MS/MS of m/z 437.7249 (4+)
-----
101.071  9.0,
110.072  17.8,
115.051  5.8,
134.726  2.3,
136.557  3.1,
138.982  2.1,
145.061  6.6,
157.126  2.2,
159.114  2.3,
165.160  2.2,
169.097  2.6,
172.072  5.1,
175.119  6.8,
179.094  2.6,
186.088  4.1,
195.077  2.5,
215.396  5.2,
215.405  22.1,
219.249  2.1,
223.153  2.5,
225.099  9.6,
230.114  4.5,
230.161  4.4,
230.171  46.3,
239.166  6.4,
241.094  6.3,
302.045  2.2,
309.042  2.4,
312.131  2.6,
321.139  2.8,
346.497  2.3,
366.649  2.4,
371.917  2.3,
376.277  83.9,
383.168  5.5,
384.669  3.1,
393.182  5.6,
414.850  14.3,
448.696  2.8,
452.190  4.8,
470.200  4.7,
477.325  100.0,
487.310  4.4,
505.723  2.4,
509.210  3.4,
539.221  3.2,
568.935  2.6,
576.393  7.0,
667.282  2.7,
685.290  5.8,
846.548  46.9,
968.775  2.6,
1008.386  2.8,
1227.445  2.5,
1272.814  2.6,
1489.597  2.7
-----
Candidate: ASSHSSQTQGGGSVTK(+229.16)
Certainty: strong, 90%
Mods: a TMT 6/10/11-plex tag on K16; Chemical formula: C67[13C]4H119N22[15N]O28; Intensity explained: 67%; Backbone bonds with an ion: 6 of 15; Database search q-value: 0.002; Source protein: Prelamin-A/C (LMNA, P02545); Species: Homo sapiens; Residues the ladder does not order: A1-H4, S6-Q7, T8-S13
Fragment matches: y1 376.277 | y2 477.325 | y2++ 239.166 | y3 576.393 | b4 383.168 | b5 470.200 | b7 685.290 | y2-H2O++ 230.161 | b5-H2O 452.190 | b6-H2O 539.221 | b7-H2O 667.282 | b8-H2O++ 384.669 | b9-H2O++ 448.696 | b11-H2O++ 505.723 | internal-GG 115.051 | internal-GS 145.061 | internal-GGG 172.072 | internal-QG 186.088 | internal-SH 225.099 | internal-QT 230.114 | internal-SSH 312.131 | Q immonium 101.071 | H immonium 110.072 | cleaved tag 230.171

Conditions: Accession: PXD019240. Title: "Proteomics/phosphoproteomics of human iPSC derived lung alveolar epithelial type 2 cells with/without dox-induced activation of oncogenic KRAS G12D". The sample was obtained from Homo sapiens. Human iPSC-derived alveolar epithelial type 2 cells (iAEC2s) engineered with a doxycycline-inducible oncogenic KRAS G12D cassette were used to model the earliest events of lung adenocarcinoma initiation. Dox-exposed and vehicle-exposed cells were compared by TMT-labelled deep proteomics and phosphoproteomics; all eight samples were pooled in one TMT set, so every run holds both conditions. Recorded for this sample: strain: iPSC line with NKX2-1 GFP and SFTPC tdTomato reporters; material: iPSC-derived alveolar epithelial type 2 cells; genotype: doxycycline-inducible KRAS G12D in AAVS1; extract: whole proteome; tmt mix: doxycycline vs vehicle. Cleavage enzyme: trypsin. Spectrometer: Q Exactive HF-X. Peaks come from MaxQuant's processed lists, in which most multiply charged fragments are given as 1+.